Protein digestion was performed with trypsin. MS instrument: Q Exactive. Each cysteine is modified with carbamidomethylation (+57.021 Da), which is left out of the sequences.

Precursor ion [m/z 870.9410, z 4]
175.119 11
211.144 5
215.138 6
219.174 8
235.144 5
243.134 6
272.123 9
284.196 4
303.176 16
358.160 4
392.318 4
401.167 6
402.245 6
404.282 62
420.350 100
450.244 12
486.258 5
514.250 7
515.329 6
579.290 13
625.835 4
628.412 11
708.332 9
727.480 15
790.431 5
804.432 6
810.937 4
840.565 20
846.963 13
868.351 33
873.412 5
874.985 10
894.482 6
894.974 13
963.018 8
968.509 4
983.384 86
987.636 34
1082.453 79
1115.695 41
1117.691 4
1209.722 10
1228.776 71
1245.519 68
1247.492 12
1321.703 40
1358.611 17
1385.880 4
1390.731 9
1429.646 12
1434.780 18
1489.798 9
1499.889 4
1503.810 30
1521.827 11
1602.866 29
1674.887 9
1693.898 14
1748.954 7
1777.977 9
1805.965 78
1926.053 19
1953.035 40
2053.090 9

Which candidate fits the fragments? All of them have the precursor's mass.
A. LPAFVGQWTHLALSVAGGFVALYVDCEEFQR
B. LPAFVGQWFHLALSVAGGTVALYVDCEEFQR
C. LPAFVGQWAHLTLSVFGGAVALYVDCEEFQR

The peptide is LPAFVGQWTHLALSVAGGFVALYVDCEEFQR (A).

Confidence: very high
What each peak is:
- 175.119: y1
- 211.144: b2
- 284.196: int(VAL)
- 303.176: y2
- 450.244: y3
- 579.290: y4
- 625.835: b11^2
- 708.332: y5
- 810.937: b15^2
- 868.351: y6
- 874.985: b17^2
- 894.482: b18-H2O^2
- 894.974: b18-NH3^2
- 968.509: b19-NH3^2
- 983.384: y7
- 1082.453: y8
- 1245.519: y9
- 1321.703: b12
- 1358.611: y10
- 1429.646: y11
- 1434.780: b13
- 1503.810: b14-H2O
- 1521.827: b14
- 1602.866: b15-H2O
- 1674.887: b16-NH3
- 1748.954: b17
- 1777.977: a18
- 1805.965: b18
- 1953.035: b19
Apparently also in the isolation window: IEDGVLQFLVLLVAGR, charge 2, m/z 871.51; its peaks: b2 243.134, b3 358.160, y4 402.245, b5 514.250, y5 515.329, y6 628.412, y7 727.480, y8 840.565, y9 987.636, y10 1115.695, y11 1228.776, y14 1499.889